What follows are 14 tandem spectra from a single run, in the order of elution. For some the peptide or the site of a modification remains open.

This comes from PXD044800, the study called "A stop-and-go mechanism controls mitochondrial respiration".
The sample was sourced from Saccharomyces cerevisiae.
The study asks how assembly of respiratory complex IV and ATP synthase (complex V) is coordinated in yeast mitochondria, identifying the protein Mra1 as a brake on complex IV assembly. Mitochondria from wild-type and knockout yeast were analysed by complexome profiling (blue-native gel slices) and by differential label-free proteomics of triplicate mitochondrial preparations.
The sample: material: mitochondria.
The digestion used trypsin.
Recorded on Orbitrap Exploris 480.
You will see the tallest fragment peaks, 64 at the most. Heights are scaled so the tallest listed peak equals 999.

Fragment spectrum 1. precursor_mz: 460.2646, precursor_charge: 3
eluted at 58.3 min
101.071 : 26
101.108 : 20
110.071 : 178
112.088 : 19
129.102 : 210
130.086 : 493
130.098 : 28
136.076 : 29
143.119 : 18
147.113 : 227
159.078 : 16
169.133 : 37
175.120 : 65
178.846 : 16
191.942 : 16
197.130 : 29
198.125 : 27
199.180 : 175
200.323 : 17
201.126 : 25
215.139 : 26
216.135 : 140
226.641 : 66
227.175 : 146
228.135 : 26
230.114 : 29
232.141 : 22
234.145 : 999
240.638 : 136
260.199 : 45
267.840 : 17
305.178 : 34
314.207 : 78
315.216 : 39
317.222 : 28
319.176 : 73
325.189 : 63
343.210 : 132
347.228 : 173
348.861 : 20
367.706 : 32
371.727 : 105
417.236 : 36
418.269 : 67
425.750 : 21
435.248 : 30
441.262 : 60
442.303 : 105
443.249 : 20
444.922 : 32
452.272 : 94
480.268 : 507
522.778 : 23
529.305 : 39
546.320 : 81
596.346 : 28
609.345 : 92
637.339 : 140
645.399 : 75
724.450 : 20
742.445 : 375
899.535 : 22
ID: R(me)SVHE(me)PVQTGLK
ID confidence: 0.65
Peak assignments:
- y1, 147.11
- y2, 260.20
- y3, 317.22
- y4, 418.27
- y5, 546.32
- y6, 645.40
- y7, 742.45
- y7²⁺, 371.73
- y8²⁺, 443.25
- b5, 637.34
- b5²⁺, 319.18
- b6²⁺, 367.71
- b7²⁺, 417.24
- y1-H2O, 129.10
- y1-NH3, 130.09
- y4-NH3²⁺, 201.13
- y5-NH3, 529.31
- b9-H2O²⁺, 522.78
- a5, 609.35
- internal PVQ, 325.19
- Imm-Q, 101.07
- Imm-K, 101.11
- Imm-H, 110.07

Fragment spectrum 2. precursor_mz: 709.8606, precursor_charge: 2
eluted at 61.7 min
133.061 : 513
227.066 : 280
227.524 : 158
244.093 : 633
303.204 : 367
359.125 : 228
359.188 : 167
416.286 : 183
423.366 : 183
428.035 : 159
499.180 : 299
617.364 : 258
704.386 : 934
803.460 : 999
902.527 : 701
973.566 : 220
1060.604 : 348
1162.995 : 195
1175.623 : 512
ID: DQDSAVVSSNIK(fo)K
ID confidence: 0.80
Alternatives: DQDSAVVSSNIKK(fo) (confidence 0.05)
Same sequence; the site is what is uncertain.
Protein: Cytochrome b-c1 complex subunit 2, mitochondrial (QCR2, P07257) | Residues: 291-303 | Taxon: Saccharomyces cerevisiae
Peak assignments, taking the likeliest candidate:
- y2, 303.20
- y3, 416.29
- y5, 617.36
- y6, 704.39
- y7, 803.46
- y8, 902.53
- y9, 973.57
- y10, 1060.60
- y11, 1175.62
- b2, 244.09
- b3, 359.13
- b2-NH3, 227.07
- b5-H2O, 499.18

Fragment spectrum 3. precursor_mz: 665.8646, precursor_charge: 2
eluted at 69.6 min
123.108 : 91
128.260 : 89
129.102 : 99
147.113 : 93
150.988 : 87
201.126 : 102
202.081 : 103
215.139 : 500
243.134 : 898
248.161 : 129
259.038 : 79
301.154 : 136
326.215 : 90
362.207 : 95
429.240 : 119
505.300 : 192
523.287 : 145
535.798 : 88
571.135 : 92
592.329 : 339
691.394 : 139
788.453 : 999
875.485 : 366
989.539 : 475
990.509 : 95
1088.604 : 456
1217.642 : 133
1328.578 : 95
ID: IEVNSPVSGTVTK
ID confidence: 0.99
Protein: Dihydrolipoyllysine-residue succinyltransferase component of 2-oxoglutarate dehydrogenase complex, mitochondrial (KGD2, P19262) | Residues: 117-129 | Taxon: Saccharomyces cerevisiae | Cleavage: one end was not made by the enzyme | Residues whose order the peaks leave open: G9-V11
Peak assignments:
- y1, 147.11
- y2, 248.16
- y5, 505.30
- y6, 592.33
- y7, 691.39
- y8, 788.45
- y9, 875.49
- y10, 989.54
- y11, 1088.60
- y12, 1217.64
- b2, 243.13
- y1-H2O, 129.10
- y9-H2O²⁺, 429.24
- y11-H2O²⁺, 535.80
- a2, 215.14
- internal TV, 201.13
- internal NS, 202.08

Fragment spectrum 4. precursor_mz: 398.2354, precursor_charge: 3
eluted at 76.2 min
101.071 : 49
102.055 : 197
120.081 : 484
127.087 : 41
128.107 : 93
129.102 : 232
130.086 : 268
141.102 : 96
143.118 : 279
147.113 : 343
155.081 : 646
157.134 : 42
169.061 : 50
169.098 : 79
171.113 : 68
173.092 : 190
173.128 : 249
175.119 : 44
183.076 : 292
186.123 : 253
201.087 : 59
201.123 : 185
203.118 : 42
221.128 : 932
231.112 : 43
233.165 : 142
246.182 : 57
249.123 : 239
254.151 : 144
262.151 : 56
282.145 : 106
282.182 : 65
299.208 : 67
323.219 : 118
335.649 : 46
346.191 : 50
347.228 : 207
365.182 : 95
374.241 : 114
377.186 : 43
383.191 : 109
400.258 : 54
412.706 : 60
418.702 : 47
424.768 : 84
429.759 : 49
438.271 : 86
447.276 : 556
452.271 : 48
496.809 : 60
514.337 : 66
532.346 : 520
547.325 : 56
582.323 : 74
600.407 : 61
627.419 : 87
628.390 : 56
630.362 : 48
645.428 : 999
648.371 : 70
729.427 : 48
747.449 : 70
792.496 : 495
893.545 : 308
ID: EAVTFLK(cam)TVK
ID confidence: 0.90
Protein: Dihydrolipoyllysine-residue succinyltransferase component of 2-oxoglutarate dehydrogenase complex, mitochondrial (KGD2, P19262) | Residues: 442-451 | Taxon: Saccharomyces cerevisiae | Residues whose order the peaks leave open: E1-A2
Peak assignments:
- y1, 147.11
- y2, 246.18
- y3, 347.23
- y4, 532.35
- y5, 645.43
- y5²⁺, 323.22
- y6, 792.50
- y7, 893.55
- y7²⁺, 447.28
- y8²⁺, 496.81
- b2, 201.09
- y1-H2O, 129.10
- y1-NH3, 130.09
- y4-H2O, 514.34
- y5-H2O, 627.42
- y7-H2O²⁺, 438.27
- b2-H2O, 183.08
- b3-H2O, 282.15
- b4-H2O, 383.19
- a1, 102.06
- a2, 173.09
- internal AV-CO, 143.12
- internal AV, 171.11
- internal VT-CO, 173.13
- internal VT, 201.12
- internal TF-CO, 221.13
- internal TF-H2O, 231.11
- internal TF, 249.12
- internal LK(cam), 299.21
- internal LK(cam)T, 400.26
- internal TFLK(cam), 547.33
- Imm-F, 120.08

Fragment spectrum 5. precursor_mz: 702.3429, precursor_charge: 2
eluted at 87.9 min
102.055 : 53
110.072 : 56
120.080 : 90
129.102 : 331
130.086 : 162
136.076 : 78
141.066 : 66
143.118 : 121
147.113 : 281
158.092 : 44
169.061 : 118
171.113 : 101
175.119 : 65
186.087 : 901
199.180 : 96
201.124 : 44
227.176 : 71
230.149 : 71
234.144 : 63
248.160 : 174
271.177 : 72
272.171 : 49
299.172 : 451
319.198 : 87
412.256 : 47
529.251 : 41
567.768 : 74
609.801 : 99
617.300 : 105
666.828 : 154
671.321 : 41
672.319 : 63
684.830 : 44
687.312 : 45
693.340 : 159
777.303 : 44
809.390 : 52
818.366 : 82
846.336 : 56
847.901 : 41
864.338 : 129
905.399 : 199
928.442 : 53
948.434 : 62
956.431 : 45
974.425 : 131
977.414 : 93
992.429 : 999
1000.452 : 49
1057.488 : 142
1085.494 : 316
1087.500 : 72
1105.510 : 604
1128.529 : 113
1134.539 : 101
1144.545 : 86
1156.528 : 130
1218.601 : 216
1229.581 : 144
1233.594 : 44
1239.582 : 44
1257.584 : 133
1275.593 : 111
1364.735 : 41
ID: unassigned

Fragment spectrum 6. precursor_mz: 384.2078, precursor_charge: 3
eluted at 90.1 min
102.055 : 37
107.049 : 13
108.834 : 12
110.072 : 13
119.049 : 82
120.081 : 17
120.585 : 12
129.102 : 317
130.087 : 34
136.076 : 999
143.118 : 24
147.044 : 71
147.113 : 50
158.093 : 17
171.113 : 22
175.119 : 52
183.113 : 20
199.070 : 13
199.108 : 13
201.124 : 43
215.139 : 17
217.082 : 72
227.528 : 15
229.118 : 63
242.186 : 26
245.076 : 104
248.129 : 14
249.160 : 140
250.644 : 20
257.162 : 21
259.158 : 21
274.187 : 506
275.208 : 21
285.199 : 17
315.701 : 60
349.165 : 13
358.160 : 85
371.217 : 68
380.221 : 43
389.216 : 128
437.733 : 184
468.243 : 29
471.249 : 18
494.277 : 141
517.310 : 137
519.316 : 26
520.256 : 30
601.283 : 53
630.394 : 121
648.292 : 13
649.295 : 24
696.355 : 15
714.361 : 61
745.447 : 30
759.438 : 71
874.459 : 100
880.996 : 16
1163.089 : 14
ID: YLDELKDVR
ID confidence: 0.99
Protein: Cytochrome c oxidase subunit 6, mitochondrial (COX6, P00427) | Residues: 124-132 | Taxon: Saccharomyces cerevisiae | Cleavage: one end was not made by the enzyme | Residues whose order the peaks leave open: none
Peak assignments:
- y1, 175.12
- y2, 274.19
- y3, 389.22
- y4, 517.31
- y4²⁺, 259.16
- y5, 630.39
- y5²⁺, 315.70
- y6, 759.44
- y6²⁺, 380.22
- y7, 874.46
- y7²⁺, 437.73
- y8²⁺, 494.28
- y1-NH3, 158.09
- y2-NH3, 257.16
- y4-NH3²⁺, 250.64
- y6-H2O²⁺, 371.22
- a2, 249.16
- internal LD-CO, 201.12
- internal DE-CO, 217.08
- internal LD, 229.12
- internal LK, 242.19
- internal DE, 245.08
- internal LDE, 358.16
- Imm-E, 102.06
- Imm-Y, 136.08

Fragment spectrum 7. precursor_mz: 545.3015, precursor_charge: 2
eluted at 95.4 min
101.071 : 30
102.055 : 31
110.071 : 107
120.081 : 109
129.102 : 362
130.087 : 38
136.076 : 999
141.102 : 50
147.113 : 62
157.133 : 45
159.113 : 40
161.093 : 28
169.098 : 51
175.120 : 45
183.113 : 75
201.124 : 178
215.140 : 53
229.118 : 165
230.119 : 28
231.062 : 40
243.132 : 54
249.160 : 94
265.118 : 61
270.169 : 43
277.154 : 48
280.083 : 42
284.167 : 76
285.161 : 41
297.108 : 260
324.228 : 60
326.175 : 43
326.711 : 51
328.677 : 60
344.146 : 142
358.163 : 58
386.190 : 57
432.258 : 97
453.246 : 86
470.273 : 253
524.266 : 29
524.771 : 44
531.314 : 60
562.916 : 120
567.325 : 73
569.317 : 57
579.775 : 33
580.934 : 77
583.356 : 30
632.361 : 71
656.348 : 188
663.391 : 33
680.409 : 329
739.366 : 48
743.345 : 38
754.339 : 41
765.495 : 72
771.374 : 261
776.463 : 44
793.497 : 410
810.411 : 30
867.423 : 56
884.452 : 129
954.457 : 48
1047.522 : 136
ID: KGLGNPLLYD
ID confidence: 0.70
Peak assignments:
- y2, 297.11
- b5, 470.27
- b6, 567.33
- b6²⁺, 284.17
- b7, 680.41
- b8, 793.50
- b2-NH3, 169.10
- b5-NH3, 453.25
- b8-NH3, 776.46
- a8, 765.50
- internal PLL, 324.23
- Imm-Y, 136.08

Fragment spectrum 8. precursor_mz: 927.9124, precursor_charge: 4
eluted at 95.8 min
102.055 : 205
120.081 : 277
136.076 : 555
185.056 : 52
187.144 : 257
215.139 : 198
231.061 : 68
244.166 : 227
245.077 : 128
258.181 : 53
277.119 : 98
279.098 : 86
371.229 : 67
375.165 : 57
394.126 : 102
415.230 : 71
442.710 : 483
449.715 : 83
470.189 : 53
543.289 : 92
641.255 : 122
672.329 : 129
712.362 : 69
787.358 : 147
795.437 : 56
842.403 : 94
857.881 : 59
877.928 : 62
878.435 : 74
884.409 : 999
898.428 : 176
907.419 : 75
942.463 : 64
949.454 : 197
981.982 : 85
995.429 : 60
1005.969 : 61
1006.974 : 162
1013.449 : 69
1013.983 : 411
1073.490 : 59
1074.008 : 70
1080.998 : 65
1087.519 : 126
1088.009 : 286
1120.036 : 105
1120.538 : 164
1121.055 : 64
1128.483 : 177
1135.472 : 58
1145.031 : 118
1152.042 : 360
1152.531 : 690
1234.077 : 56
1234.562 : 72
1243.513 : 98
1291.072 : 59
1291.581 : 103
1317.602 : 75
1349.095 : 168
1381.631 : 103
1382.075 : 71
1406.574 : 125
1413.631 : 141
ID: TLVGVSHTNEEVRNM(ox)AE(me)EFEYDDEPDEQGNPK
ID confidence: 0.70
Alternatives: TLVGVSHTNEEVRNM(ox)AEE(me)FEYDDEPDEQGNPK (confidence 0.15)
Same sequence; the site is what is uncertain.
Protein: Cytochrome c1, heme protein, mitochondrial (CYT1, P07143) | Residues: 114-145 | Taxon: Saccharomyces cerevisiae
Peak assignments, taking the likeliest candidate:
- y2, 244.17
- y4, 415.23
- y5, 543.29
- y6, 672.33
- y7, 787.36
- y8, 884.41
- y8²⁺, 442.71
- y9, 1013.45
- y10, 1128.48
- y11, 1243.51
- y12, 1406.57
- b2, 215.14
- b4, 371.23
- b8, 795.44
- b15²⁺, 842.40
- b16²⁺, 877.93
- b17²⁺, 949.45
- b18²⁺, 1013.98
- b19²⁺, 1087.52
- b20²⁺, 1152.04
- b22²⁺, 1291.07
- y9-H2O, 995.43
- a2, 187.14
- internal DD, 231.06
- internal DE, 245.08
- internal EF, 277.12
- internal YD, 279.10
- internal YDD, 394.13
- internal PDEQ, 470.19
- internal PDEQGN, 641.26
- Imm-E, 102.06
- Imm-F, 120.08
- Imm-Y, 136.08
- b16²⁺ isotope, 878.44
- b22²⁺ isotope, 1291.58

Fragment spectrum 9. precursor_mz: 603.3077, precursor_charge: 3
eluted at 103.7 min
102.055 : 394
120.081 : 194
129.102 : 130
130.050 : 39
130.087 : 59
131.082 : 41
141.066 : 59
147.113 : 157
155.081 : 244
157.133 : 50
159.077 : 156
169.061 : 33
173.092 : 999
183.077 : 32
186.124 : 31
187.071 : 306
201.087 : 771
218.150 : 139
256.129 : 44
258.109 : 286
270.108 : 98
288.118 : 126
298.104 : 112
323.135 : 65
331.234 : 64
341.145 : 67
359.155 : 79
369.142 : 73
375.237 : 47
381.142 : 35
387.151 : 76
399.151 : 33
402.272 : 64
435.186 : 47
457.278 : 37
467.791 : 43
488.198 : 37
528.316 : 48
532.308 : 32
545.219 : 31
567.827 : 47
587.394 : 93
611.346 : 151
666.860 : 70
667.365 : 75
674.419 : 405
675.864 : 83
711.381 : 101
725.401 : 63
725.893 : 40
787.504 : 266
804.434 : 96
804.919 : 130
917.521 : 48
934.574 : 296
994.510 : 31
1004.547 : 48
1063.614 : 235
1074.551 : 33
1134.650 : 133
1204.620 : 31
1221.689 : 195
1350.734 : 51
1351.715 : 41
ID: AEGEAESAEFISK(cam)ALAK
ID confidence: 0.90
Protein: Prohibitin-1 (PHB1, P40961) | Residues: 216-232 | Taxon: Saccharomyces cerevisiae | Residues whose order the peaks leave open: A1-E2
Peak assignments:
- y1, 147.11
- y2, 218.15
- y3, 331.23
- y4, 402.27
- y5, 587.39
- y6, 674.42
- y7, 787.50
- y8, 934.57
- y8²⁺, 467.79
- y9, 1063.61
- y9²⁺, 532.31
- y10, 1134.65
- y10²⁺, 567.83
- y11, 1221.69
- y11²⁺, 611.35
- y12, 1350.73
- y12²⁺, 675.86
- y13²⁺, 711.38
- b2, 201.09
- b3, 258.11
- b4, 387.15
- y1-H2O, 129.10
- y1-NH3, 130.09
- y12-H2O²⁺, 666.86
- b2-H2O, 183.08
- b4-H2O, 369.14
- a2, 173.09
- a4, 359.16
- internal SA-CO, 131.08
- internal SA-H2O, 141.07
- internal SA, 159.08
- internal EG-H2O, 169.06
- internal EG, 187.07
- internal AES-H2O, 270.11
- internal AES, 288.12
- internal SAEF, 435.19
- internal ISK(cam)A, 457.28
- Imm-E, 102.06
- Imm-F, 120.08
- y12-H2O²⁺ isotope, 667.37

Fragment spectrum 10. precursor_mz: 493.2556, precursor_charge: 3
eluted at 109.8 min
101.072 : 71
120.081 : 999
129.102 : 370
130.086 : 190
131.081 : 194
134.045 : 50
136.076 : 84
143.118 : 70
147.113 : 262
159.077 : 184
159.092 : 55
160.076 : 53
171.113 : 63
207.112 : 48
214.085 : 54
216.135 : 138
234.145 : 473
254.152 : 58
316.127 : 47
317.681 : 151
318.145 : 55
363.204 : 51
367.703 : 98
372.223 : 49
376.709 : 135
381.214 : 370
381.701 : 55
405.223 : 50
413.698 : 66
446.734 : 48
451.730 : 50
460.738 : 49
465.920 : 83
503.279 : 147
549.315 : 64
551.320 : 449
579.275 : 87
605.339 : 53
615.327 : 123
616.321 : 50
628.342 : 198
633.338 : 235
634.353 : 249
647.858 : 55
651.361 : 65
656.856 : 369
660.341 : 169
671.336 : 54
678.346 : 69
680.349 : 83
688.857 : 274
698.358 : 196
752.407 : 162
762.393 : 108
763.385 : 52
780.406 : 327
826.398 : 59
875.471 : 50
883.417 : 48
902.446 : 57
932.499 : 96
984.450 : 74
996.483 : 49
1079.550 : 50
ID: TGTK(cam)FGFMGLFSK
ID confidence: 0.45
Alternatives: TGTKFGFM(cam)GLFSK (confidence 0.25)
Same sequence; the site is what is uncertain.
Peak assignments, taking the likeliest candidate:
- y1, 147.11
- y2, 234.15
- y3, 381.21
- y5, 551.32
- y11²⁺, 660.34
- y12²⁺, 688.86
- b2, 159.08
- y1-H2O, 129.10
- y1-NH3, 130.09
- y2-H2O, 216.14
- y3-H2O, 363.20
- y12-NH3²⁺, 680.35
- a2, 131.08
- internal GL-CO, 143.12
- internal GL, 171.11
- Imm-F, 120.08

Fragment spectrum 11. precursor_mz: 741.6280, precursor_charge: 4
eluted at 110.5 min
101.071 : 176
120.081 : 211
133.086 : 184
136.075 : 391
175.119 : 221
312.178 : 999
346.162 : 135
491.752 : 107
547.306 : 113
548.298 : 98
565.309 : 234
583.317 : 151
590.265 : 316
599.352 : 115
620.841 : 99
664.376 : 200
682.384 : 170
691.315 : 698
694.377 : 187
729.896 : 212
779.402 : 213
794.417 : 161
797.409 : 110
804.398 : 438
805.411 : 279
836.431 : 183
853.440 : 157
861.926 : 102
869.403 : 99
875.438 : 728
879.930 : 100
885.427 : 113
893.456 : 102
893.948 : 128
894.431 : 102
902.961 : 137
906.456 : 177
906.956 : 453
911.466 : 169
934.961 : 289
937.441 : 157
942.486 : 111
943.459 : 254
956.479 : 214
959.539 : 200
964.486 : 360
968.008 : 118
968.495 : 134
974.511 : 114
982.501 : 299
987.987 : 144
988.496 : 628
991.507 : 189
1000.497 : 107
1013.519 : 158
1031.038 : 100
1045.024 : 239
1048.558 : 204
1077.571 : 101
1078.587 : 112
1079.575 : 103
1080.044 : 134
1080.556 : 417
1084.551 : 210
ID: ERPVTVN(deam)GQIVSRPMM(ox)YLALTYDHR
ID confidence: 0.90
Protein: Dihydrolipoyllysine-residue succinyltransferase component of 2-oxoglutarate dehydrogenase complex, mitochondrial (KGD2, P19262) | Residues: 412-436 | Taxon: Saccharomyces cerevisiae | Residues whose order the peaks leave open: E1-R2, P3-T5, G8-Q9, S12-M16, Y22-D23
Peak assignments:
- y1, 175.12
- y2, 312.18
- y4, 590.27
- y5, 691.32
- y5²⁺, 346.16
- y6, 804.40
- y7, 875.44
- y14²⁺, 885.43
- y15²⁺, 934.96
- y16²⁺, 991.51
- y23³⁺, 893.46
- b5, 583.32
- b6, 682.38
- b7, 797.41
- b9, 982.50
- b9²⁺, 491.75
- b10²⁺, 548.30
- b16²⁺, 906.96
- b17²⁺, 988.50
- b18²⁺, 1045.02
- b19²⁺, 1080.56
- y15-CH4SO²⁺, 902.96
- b5-H2O, 565.31
- b6-H2O, 664.38
- b7-H2O, 779.40
- b8-H2O, 836.43
- b9-H2O, 964.49
- b10-H2O, 1077.57
- Imm-Q, 101.07
- Imm-Y, 136.08

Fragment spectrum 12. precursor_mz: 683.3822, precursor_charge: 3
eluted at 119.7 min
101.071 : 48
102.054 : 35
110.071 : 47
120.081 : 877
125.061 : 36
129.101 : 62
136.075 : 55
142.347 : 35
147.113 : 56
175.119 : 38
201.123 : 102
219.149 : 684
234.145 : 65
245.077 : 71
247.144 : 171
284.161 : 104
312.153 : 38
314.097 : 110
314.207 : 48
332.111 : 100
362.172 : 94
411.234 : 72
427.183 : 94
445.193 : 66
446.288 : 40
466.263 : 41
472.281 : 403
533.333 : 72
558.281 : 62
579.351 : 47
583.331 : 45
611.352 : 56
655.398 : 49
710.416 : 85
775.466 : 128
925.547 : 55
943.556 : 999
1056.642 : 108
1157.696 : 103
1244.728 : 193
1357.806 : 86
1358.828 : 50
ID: FVDESLLSTLPAGK(cam)SLVSK
ID confidence: 0.75
Peak assignments:
- y1, 147.11
- y2, 234.15
- y5, 533.33
- y7, 775.47
- y9, 943.56
- y9²⁺, 472.28
- y10, 1056.64
- y11, 1157.70
- y11²⁺, 579.35
- y12, 1244.73
- y13, 1357.81
- b2, 247.14
- b3, 362.17
- y1-H2O, 129.10
- y9-H2O, 925.55
- a2, 219.15
- internal SL, 201.12
- internal DE, 245.08
- internal DES-H2O, 314.10
- internal SLL, 314.21
- internal DES, 332.11
- internal PAGK(cam), 411.23
- internal DESL, 445.19
- internal PAGK(cam)SL, 611.35
- Imm-E, 102.05
- Imm-F, 120.08

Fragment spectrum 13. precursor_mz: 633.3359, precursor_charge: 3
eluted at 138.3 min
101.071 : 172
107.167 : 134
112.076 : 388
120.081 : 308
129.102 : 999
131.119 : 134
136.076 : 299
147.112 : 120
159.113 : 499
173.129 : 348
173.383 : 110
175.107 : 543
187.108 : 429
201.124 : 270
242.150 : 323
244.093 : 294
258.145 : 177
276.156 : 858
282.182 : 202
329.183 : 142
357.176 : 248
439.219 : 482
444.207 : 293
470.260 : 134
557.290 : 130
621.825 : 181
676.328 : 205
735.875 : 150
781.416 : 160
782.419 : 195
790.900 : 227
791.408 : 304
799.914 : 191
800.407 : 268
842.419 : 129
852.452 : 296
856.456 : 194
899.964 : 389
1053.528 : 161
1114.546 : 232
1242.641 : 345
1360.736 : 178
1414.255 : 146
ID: VSLQDIKDFADKVYT(fo)K
ID confidence: 0.90
Protein: Cytochrome b-c1 complex subunit 2, mitochondrial (QCR2, P07257) | Residues: 167-182 | Taxon: Saccharomyces cerevisiae | Residues whose order the peaks leave open: D5-I6, D8-F9, D11-K12
Peak assignments:
- y1, 147.11
- y2, 276.16
- y3, 439.22
- y6, 781.42
- y7, 852.45
- y9, 1114.55
- y10, 1242.64
- y10²⁺, 621.83
- y12²⁺, 735.88
- y13²⁺, 799.91
- y14²⁺, 856.46
- y15²⁺, 899.96
- b2, 187.11
- b12, 1360.74
- y1-H2O, 129.10
- y2-H2O, 258.15
- y13-H2O²⁺, 790.90
- y13-NH3²⁺, 791.41
- b3-H2O, 282.18
- a2, 159.11
- internal SL-CO, 173.13
- internal SL, 201.12
- internal LQ, 242.15
- internal QD, 244.09
- internal SLQ, 329.18
- internal LQD, 357.18
- internal SLQD, 444.21
- internal LQDI, 470.26
- Imm-Q, 101.07
- Imm-F, 120.08
- Imm-Y, 136.08

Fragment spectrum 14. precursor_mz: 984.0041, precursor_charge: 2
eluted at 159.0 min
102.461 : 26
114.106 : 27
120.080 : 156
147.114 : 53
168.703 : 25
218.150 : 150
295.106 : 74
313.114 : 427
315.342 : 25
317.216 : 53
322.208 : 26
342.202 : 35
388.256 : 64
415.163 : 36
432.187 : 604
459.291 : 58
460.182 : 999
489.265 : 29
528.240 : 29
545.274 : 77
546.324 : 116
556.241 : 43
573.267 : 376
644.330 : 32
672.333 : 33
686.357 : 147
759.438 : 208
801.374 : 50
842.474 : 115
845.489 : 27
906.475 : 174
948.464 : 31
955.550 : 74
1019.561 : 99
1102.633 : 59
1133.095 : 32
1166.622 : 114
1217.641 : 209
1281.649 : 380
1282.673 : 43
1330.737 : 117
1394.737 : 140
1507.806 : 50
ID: (pyro)-ESNFLIDFLM(ox)GGVSAAVAK
ID confidence: 0.75
Peak assignments:
- y1, 147.11
- y2, 218.15
- y3, 317.22
- y4, 388.26
- y5, 459.29
- y6, 546.32
- y9, 759.44
- y10, 906.48
- y11, 1019.56
- y12, 1166.62
- y13, 1281.65
- y14, 1394.74
- y15, 1507.81
- b3, 313.11
- b4, 460.18
- b5, 573.27
- b6, 686.36
- b7, 801.37
- y10-CH4SO, 842.47
- y12-CH4SO, 1102.63
- y14-CH4SO, 1330.74
- b3-H2O, 295.11
- b5-NH3, 556.24
- a4, 432.19
- a5, 545.27
- internal LID, 342.20
- Imm-F, 120.08